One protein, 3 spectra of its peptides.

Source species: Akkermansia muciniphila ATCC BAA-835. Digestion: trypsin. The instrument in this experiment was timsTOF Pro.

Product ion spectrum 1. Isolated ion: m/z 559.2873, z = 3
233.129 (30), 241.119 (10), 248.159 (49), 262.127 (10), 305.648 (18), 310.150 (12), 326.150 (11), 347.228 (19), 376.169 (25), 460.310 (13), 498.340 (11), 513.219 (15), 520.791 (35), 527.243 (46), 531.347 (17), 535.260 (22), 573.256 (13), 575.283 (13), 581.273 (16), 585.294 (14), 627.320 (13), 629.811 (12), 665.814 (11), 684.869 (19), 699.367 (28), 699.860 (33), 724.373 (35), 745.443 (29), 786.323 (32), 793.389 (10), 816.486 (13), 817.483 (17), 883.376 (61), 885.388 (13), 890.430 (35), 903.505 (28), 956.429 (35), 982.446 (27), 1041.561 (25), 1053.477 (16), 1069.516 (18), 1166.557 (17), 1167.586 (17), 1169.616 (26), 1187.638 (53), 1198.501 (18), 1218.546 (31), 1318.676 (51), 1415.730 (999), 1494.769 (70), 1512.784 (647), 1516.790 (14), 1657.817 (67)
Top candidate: YPPMFHSADVALVTK (prob. 99%)
Annotated peaks: 1415.730 = y13, 1512.784 = y14, 1494.769 = y14-H2O, 1187.638 = y11, 1318.676 = y12, 248.159 = y2, 520.791 = y10(2+), 699.860 = y13-NH3(2+), 233.129 = a2, 745.443 = y7, 699.367 = y13-H2O(2+), 903.505 = y9, 376.169 = internal PMF, 347.228 = y3, 531.347 = y5, 816.486 = y8, 460.310 = y4, 573.256 = b10(2+), 326.150 = internal PPM

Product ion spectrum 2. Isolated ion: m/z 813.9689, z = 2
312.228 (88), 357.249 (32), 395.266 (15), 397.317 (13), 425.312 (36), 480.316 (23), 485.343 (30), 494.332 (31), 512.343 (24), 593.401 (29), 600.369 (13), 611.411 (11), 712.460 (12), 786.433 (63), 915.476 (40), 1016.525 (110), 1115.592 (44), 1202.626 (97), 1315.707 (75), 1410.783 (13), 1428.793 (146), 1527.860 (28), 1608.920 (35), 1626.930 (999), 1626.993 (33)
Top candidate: VVLLSVTEGEDKPLK (prob. 99%)
Annotated peaks: 1626.930 = precursor, 1428.793 = y13, 1016.525 = y9, 1202.626 = y11, 312.228 = b3, 1315.707 = y12, 786.433 = y7, 1115.592 = y10, 915.476 = y8, 425.312 = b4, 357.249 = y3, 494.332 = b5-H2O, 485.343 = y4, 593.401 = b6-H2O, 1527.860 = y14, 512.343 = b5, 1410.783 = y13-H2O, 397.317 = a4, 600.369 = y5, 712.460 = b7, 611.411 = b6

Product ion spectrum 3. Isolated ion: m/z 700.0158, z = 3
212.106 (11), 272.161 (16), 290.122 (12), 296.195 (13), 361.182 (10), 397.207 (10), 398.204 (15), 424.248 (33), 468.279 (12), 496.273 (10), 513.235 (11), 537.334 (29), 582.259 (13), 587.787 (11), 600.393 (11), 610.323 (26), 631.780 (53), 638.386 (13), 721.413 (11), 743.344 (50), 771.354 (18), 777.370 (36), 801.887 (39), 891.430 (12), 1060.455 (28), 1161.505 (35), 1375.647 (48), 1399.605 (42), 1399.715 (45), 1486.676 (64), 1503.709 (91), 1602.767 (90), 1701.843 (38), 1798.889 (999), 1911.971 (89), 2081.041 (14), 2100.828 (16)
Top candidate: ADIPVVQITTGTMC[Carbamidomethyl]HLDAR (prob. 99%)
Annotated peaks: 1798.889 = y16, 1503.709 = y13, 1602.767 = y14, 1911.971 = y17, 1486.676 = y13-NH3, 631.780 = y11(2+), 743.344 = y13-H2O(2+), 1375.647 = y12, 801.887 = y14(2+), 1701.843 = y15, 1161.505 = y10, 537.334 = internal PVVQI, 1060.455 = y9, 771.354 = y6, 272.161 = a3, 638.386 = internal PVVQIT, 296.195 = internal PVV, 468.279 = a5, 891.430 = y16-NH3(2+), 496.273 = b5, 397.207 = b4, 361.182 = y3

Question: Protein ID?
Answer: Hydrogenase accessory protein HypB (Amuc_1398, B2UKU9).

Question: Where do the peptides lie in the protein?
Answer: ADIPVVQITTGTMCHLDAR (95-113), VVLLSVTEGEDKPLK (152-166), YPPMFHSADVALVTK (167-181).

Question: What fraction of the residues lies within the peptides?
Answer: The peptides include 49 of the 246 residues of the protein (20%).